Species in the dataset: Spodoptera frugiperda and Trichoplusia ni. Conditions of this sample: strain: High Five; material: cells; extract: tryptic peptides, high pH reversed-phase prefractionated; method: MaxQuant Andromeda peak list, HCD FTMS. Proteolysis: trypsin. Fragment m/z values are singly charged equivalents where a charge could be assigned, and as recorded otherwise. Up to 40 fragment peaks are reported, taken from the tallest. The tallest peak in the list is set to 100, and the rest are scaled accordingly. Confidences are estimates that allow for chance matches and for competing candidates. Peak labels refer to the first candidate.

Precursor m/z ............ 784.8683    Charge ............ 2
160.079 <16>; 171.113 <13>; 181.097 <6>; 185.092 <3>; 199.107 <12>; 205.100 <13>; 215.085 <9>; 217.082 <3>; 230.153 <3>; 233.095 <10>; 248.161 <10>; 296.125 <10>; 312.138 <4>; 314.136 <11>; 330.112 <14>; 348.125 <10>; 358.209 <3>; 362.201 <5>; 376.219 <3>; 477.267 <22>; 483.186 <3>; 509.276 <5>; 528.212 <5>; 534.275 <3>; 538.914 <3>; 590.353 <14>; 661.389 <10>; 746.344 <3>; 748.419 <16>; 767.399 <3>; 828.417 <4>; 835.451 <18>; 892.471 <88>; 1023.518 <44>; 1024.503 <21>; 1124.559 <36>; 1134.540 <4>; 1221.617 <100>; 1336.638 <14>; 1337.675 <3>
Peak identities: 248.161 = y2, 376.219 = y3, 477.267 = y4, 590.353 = y5, 661.389 = y6, 748.419 = y7, 835.451 = y8, 892.471 = y9, 1023.518 = y10, 1124.559 = y11, 1221.617 = y12, 1336.638 = y13, 233.095 = b2, 348.125 = b3, 230.153 = y2-H2O, 358.209 = y3-H2O, 215.085 = b2-H2O, 330.112 = b3-H2O, 528.212 = b5-H2O, 205.100 = a2, 171.113 = int. PT-CO, 181.097 = int. PT-H2O, 199.107 = int. PT, 217.082 = int. TD, 296.125 = int. TDP-H2O, 314.136 = int. TDP
Candidates, best first:
1. MTDPTMGSSALTQTK	99%
Mods: none
Monoisotopic mass: 1567.7222 Da
Error: -0.1 ppm
Bond coverage: 12 of 14
Order not fixed by the main ion series: M1-T2, T14-K15